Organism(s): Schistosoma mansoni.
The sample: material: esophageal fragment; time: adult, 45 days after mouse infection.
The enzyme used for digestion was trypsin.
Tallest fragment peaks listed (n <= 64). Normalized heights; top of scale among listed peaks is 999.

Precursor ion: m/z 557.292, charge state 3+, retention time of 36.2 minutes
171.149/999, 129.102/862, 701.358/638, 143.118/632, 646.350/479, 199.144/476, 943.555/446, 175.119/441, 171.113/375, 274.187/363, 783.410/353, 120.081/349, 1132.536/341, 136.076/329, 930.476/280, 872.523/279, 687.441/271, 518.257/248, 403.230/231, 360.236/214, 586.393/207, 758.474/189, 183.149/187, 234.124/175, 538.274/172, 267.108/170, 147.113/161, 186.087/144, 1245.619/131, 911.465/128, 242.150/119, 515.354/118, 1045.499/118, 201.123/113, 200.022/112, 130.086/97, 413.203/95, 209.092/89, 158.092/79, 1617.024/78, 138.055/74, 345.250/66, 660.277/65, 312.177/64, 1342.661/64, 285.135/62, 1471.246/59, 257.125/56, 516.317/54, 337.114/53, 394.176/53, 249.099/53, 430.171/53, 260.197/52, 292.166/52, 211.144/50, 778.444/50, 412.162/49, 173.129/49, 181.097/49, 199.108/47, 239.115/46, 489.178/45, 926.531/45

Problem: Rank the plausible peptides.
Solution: VVEPLSDFHKDEVR - high

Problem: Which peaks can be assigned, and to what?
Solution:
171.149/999 [a2], 129.102/862 [none], 701.358/638 [none], 143.118/632 [none], 646.350/479 [y5], 199.144/476 [b2], 943.555/446 [none], 175.119/441 [y1], 171.113/375 [none], 274.187/363 [y2], 783.410/353 [y6], 120.081/349 [F immonium], 1132.536/341 [y9], 136.076/329 [none], 930.476/280 [y7], 872.523/279 [none], 687.441/271 [none], 518.257/248 [y4], 403.230/231 [y3], 360.236/214 [none], 586.393/207 [none], 758.474/189 [none], 183.149/187 [none], 234.124/175 [none], 538.274/172 [none], 267.108/170 [none], 147.113/161 [none], 186.087/144 [none], 1245.619/131 [y10], 911.465/128 [none], 242.150/119 [none], 515.354/118 [none], 1045.499/118 [y8], 201.123/113 [none], 200.022/112 [none], 130.086/97 [none], 413.203/95 [int. PLSD], 209.092/89 [none], 158.092/79 [y1-NH3], 1617.024/78 [none], 138.055/74 [none], 345.250/66 [none], 660.277/65 [none], 312.177/64 [none], 1342.661/64 [y11], 285.135/62 [none], 1471.246/59 [none], 257.125/56 [none], 516.317/54 [none], 337.114/53 [none], 394.176/53 [none], 249.099/53 [none], 430.171/53 [none], 260.197/52 [none], 292.166/52 [none], 211.144/50 [none], 778.444/50 [none], 412.162/49 [none], 173.129/49 [none], 181.097/49 [none], 199.108/47 [none], 239.115/46 [none], 489.178/45 [none], 926.531/45 [none]
Further peaks fit a co-eluting peptide: AVANATAGLVVK/2 at m/z 557.34, with y1 147.11, b2 171.11, b3 242.15, y3 345.25, y5 515.35, y6 586.39, y7 687.44, y8 758.47, y9 872.52, y10 943.56